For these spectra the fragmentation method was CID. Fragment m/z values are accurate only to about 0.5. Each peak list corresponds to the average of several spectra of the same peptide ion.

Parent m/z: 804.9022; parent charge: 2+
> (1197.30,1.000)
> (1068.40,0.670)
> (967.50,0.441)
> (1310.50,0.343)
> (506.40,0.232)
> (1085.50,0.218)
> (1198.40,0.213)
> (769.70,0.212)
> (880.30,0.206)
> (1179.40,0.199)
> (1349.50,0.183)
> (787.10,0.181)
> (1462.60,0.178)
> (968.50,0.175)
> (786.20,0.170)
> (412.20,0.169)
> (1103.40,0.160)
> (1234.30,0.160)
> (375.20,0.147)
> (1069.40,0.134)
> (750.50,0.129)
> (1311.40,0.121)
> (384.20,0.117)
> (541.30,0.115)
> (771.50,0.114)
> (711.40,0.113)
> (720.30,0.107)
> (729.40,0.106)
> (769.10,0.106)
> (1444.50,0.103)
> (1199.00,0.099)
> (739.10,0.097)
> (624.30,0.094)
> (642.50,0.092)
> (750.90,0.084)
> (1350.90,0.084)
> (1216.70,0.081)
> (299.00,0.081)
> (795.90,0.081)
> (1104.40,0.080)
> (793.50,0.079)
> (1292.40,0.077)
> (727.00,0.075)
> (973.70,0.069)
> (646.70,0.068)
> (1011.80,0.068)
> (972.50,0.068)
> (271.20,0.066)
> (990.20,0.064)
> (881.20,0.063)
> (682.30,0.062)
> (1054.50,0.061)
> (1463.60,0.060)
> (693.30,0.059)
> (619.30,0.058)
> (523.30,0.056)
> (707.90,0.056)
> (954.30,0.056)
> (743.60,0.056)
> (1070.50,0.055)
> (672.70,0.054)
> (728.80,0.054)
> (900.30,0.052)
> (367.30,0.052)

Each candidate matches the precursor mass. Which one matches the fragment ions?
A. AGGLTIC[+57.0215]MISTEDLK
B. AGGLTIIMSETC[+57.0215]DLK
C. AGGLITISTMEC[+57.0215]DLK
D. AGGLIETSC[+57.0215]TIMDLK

Select D (AGGLIETSC[+57.0215]TIMDLK).

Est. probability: 0.99
Labelled peaks: 271.20 = a4; 299.00 = b4; 375.20 = y3; 384.20 = a5; 412.20 = b5; 523.30 = b6-H2O; 541.30 = b6; 619.30 = y5; 624.30 = b7-H2O; 646.70 = y11-H2O 2+; 720.30 = y6; 729.40 = b8; 795.90 = p-H2O 2+; 880.30 = y7; 881.20 = y7 iso1; 967.50 = y8; 968.50 = y8 iso1; 1068.40 = y9; 1069.40 = y9 iso1; 1085.50 = b11-H2O; 1103.40 = b11; 1104.40 = b11 iso1; 1179.40 = y10-H2O; 1197.30 = y10; 1198.40 = y10 iso1; 1292.40 = y11-H2O; 1310.50 = y11; 1311.40 = y11 iso1; 1349.50 = b13; 1444.50 = b14-H2O; 1462.60 = b14